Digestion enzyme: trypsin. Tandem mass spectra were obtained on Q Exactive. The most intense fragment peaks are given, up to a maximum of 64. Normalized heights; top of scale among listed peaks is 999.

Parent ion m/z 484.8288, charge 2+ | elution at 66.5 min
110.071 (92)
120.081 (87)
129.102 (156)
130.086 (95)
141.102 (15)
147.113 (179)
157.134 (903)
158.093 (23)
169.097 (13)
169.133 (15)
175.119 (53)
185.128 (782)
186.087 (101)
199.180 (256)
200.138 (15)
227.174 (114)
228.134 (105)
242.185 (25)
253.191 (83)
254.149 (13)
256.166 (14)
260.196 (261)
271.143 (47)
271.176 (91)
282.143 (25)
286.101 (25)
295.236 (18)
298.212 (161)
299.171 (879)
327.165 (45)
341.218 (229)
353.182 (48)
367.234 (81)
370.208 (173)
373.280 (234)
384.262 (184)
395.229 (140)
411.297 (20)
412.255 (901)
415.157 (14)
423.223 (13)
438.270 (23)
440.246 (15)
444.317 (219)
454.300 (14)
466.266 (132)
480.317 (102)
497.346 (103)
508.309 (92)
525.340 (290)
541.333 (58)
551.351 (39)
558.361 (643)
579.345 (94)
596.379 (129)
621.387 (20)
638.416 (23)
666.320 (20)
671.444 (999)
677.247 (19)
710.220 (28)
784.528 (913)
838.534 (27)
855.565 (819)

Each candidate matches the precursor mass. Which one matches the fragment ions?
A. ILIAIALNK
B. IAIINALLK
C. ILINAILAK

Answer: B (IAIINALLK). Counting the matched b and y ions gives 5 for A, 13 for B and 7 for C.

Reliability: 0.99
Peaks accounted for: {"y(6)": 671.44, "y(7)": 784.53, "a(2)": 157.13, "internal-AIIN": 412.26, "internal-INA": 299.17, "y(8)": 855.57, "b(2)": 185.13, "y(5)": 558.36, "b(5)": 525.34, "y(2)": 260.20, "internal-II-CO": 199.18, "y(3)": 373.28, "internal-IIN": 341.22, "y(4)": 444.32, "y(1)": 147.11, "b(3)": 298.21, "y(1)-H2O": 129.10, "b(6)": 596.38, "internal-II": 227.17, "internal-IN": 228.13, "a(5)": 497.35, "internal-NA": 186.09, "y(1)-NH3": 130.09, "b(6)-NH3": 579.35, "b(5)-NH3": 508.31, "y(5)-NH3": 541.33, "y(8)-NH3": 838.53, "y(2)-H2O": 242.19, "internal-NA-CO": 158.09, "b(4)": 411.30, "internal-IN-CO": 200.14}